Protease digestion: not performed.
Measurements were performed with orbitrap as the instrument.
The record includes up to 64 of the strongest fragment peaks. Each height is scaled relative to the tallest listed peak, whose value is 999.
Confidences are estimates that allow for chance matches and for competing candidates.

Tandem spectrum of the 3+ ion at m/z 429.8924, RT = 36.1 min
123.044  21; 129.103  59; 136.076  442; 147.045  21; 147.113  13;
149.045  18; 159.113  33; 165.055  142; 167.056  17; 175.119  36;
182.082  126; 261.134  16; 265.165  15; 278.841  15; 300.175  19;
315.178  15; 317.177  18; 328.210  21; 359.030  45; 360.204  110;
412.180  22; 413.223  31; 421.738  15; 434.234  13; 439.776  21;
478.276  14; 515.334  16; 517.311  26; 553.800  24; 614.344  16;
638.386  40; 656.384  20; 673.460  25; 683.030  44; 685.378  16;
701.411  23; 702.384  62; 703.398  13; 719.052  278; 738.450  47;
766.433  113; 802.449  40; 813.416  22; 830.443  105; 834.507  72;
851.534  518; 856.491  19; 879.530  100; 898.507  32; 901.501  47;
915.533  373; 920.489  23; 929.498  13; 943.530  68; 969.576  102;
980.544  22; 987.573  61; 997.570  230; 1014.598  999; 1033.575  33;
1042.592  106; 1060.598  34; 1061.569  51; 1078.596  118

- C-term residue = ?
  It is tyrosine (Y).

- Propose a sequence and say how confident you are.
    RM[Oxidation]NKRQLYY 98%

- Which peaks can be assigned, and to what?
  [(136.076, "immonium Y"), (182.082, "y(1)"), (553.800, "b(8)(2+)"), (638.386, "b(5)-CH4SO"), (702.384, "b(5)"), (802.449, "a(6)"), (813.416, "b(6)-NH3"), (830.443, "b(6)"), (879.530, "b(7)-CH4SO"), (915.533, "a(7)"), (943.530, "b(7)"), (1042.592, "b(8)-CH4SO")]

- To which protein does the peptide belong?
  Signal peptidase complex catalytic subunit SEC11A (SEC11A, P67812), residues 12 to 20.